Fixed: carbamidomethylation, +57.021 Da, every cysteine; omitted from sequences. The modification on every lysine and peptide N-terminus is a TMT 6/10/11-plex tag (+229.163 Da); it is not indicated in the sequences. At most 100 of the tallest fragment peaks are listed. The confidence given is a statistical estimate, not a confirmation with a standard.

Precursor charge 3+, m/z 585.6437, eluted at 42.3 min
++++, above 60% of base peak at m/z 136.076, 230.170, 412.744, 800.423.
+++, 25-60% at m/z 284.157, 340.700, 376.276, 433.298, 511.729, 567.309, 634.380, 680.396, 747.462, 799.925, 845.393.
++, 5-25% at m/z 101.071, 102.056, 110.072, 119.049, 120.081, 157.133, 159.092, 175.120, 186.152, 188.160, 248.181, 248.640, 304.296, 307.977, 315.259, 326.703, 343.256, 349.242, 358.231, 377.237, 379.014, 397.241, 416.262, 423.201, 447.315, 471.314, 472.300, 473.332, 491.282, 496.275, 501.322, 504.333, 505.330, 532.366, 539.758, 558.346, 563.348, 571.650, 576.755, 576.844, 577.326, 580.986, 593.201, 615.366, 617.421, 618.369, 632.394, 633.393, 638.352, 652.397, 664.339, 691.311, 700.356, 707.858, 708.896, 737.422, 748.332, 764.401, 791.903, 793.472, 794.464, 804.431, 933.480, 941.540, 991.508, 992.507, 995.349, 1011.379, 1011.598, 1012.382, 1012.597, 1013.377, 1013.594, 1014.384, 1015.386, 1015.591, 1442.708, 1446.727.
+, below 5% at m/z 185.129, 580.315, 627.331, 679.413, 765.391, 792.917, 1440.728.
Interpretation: QLYIYPGCDAGIR
Confidence in the match: 0.99
Molecular formula: C76[13C]4H124N19[15N]O22S; Calculated mass: 1753.9024 Da; Mass error: +3.9 ppm; Intensity explained: 22%; Cleavages seen: 9 of 12; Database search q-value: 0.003; Protein: Neurobeachin (Nbea, A0A8I6AP41); Position in protein: 2906-2918; Species: Rattus norvegicus; Precursor neutral mass: 1753.909 Da; Residues whose order the peaks leave open: C8-D9, A10-I12
Identified fragments:
175.120: y1
416.262: y4
691.311: y6
748.332: y7
845.393: y8
423.201: y8(2+)
358.231: b1
471.314: b2
634.380: b3
747.462: b4
101.071: immonium Q
136.076: immonium Y
230.170: tag ion

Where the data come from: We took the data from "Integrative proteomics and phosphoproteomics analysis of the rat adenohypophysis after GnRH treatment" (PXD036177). Sample source (organism): Rattus norvegicus. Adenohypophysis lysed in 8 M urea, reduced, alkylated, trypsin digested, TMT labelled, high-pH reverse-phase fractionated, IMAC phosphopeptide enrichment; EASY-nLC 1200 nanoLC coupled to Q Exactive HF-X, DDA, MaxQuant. Sample details: material: adenohypophysis; multiplexed conditions: negative control and GnRH (gonadorelin) treated. The proteins underwent trypsin digestion. Dissociation method: HCD.